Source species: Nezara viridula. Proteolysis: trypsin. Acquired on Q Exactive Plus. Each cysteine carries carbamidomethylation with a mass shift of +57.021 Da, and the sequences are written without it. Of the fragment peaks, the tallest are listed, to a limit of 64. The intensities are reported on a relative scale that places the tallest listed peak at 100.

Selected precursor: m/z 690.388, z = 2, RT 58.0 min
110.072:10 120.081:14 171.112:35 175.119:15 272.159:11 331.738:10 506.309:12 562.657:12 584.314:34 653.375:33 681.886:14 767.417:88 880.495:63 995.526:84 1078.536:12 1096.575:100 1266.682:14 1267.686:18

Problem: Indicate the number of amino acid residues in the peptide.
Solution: It has 12 residues.

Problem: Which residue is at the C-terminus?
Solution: Arginine (R).

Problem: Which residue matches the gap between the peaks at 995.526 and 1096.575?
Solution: For a gap of 101.049, the match is threonine (T), with residue mass 101.048.

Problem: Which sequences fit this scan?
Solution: LGLTDINFALFR
Conf.: 99%

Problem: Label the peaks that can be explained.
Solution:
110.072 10 unassigned
120.081 14 immonium F
171.112 35 b2
175.119 15 y1
272.159 11 internal-GLT
331.738 10 unassigned
506.309 12 y4
562.657 12 unassigned
584.314 34 unassigned
653.375 33 y5
681.886 14 unassigned
767.417 88 y6
880.495 63 y7
995.526 84 y8
1078.536 12 unassigned
1096.575 100 y9
1266.682 14 y11
1267.686 18 y11 iso1

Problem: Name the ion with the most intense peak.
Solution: m/z 1096.575 corresponds to y9, i.e. the last 9 residues (TDINFALFR), charge 1+.

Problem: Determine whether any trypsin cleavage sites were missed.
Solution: Zero missed sites.

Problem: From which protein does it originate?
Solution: Glycogen debranching enzyme (NEZAVI_LOCUS14437, A0A9P0HRU3), residues 890 to 901.

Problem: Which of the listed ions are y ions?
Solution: y1, y4, y5, y6, y7, y8, y9 and y11.